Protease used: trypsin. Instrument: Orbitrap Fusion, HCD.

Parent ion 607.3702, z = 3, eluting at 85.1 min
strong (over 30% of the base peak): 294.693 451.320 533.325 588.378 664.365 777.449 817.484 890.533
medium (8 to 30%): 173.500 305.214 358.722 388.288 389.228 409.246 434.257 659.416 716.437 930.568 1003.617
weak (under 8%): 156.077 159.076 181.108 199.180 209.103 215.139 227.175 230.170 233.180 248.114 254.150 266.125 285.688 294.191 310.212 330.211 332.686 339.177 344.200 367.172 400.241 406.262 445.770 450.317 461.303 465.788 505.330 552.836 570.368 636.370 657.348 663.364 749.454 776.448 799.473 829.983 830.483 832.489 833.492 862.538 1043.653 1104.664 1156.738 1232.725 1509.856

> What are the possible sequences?
[+304.2071]-EVMILITGAHK[+304.2071] (0.99)

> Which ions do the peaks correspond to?
159.076: TG internal | 181.108: AH-CO internal | 199.180: IL-CO internal | 209.103: AH internal | 215.139: IT internal | 227.175: IL internal | 266.125: GAH internal | 294.693: y2(2+) | 305.214: intact tag | 330.211: y3(2+) | 344.200: VMI internal | 358.722: y4(2+) | 367.172: TGAH internal | 400.241: y5-H2O(2+) | 406.262: a1 | 409.246: y5(2+) | 434.257: b1 | 451.320: y1 | 465.788: y6(2+) | 505.330: a2 | 533.325: b2 | 570.368: y2-H2O | 588.378: y2 | 636.370: a3 | 659.416: y3 | 664.365: b3 | 716.437: y4 | 749.454: a4 | 777.449: b4 | 799.473: y5-H2O | 817.484: y5 | 862.538: a5 | 890.533: b5 | 930.568: y6 | 1003.617: b6 | 1043.653: y7 | 1104.664: b7 | 1156.738: y8 | 1232.725: b9

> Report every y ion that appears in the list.
y1, y2, y3, y4, y5, y6, y7 and y8.